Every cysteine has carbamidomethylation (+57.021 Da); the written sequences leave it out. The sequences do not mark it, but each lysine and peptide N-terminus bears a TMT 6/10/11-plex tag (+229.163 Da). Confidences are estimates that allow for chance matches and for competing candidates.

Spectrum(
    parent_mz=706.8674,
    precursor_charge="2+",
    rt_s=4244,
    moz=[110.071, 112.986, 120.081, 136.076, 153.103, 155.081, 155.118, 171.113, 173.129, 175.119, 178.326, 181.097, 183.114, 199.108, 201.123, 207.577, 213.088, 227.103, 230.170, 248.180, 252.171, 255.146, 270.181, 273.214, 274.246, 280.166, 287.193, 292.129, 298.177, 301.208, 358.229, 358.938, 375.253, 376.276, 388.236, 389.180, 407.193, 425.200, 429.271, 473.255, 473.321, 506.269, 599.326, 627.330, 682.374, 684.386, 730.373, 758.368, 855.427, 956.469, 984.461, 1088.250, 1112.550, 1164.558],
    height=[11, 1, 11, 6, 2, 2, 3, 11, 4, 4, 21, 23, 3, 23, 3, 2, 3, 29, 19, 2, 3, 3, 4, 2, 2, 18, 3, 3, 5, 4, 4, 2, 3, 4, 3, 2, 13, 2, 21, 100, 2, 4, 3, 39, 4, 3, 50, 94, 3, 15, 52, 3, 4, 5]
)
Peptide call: GADPGMPEPTVL (99%)
Molecular formula: C59[13C]4H102N13[15N]O20S
Monoisotopic mass: 1411.7220 Da
Precursor error: -1.2 ppm
Cleavages seen: 7 of 11
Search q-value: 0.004
Source protein: Mitochondrial import receptor subunit TOM7 homolog (TOMM7, Q9P0U1)
Precursor neutral mass: 1411.720 Da
Peak assignments:
mz,ion
429.27,y4
287.19,b1
358.23,b2
473.26,b3
627.33,b5
758.37,b6
855.43,b7
984.46,b8
1164.56,b10-H2O
730.37,a6
956.47,a8
155.08,int PG
171.11,int PT-CO
173.13,int TV-CO
181.10,int PT-H2O
183.11,int TV-H2O
199.11,int PT
201.12,int TV
213.09,int DP
227.10,int PE
280.17,int PTV-H2O
298.18,int PTV
425.20,int PEPT
230.17,tag ion

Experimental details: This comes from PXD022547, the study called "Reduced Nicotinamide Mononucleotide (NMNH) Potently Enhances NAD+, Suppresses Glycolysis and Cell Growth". Taxon: Homo sapiens. Experimental condition: material: cultured cells. Peptides were produced with trypsin as the protease. Peptides were fragmented with HCD and the spectra were recorded on Orbitrap Fusion Lumos.